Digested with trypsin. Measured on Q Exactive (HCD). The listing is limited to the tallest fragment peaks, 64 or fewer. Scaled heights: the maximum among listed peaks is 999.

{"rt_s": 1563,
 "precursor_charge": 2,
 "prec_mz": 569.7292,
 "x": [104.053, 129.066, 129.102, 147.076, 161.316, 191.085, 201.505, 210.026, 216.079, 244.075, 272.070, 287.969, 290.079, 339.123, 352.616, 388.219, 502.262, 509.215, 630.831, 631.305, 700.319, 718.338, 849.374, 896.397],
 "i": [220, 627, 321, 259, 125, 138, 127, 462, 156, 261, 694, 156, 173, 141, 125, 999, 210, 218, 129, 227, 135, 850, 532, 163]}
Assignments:
ion	m/z
y(4)	388.219
y(5) +N	502.262
y(6) +E	631.305
y(7) +S	718.338
y(8) +M	849.374
b(2) +EC[+57.0215]	290.079
y(1)-H2O	129.102
b(2)-H2O	272.070
imm. M	104.053
Suggested sequence: EC[+57.0215]MSENPSGK - 0.99
Mods: carbamidomethylation on C2 | Chemical formula: C43H71N13O19S2 | Calculated mass: 1137.4431 Da | Mass error: +0.7 ppm | Bond coverage: 5 of 9 | Precursor neutral mass: 1137.444 Da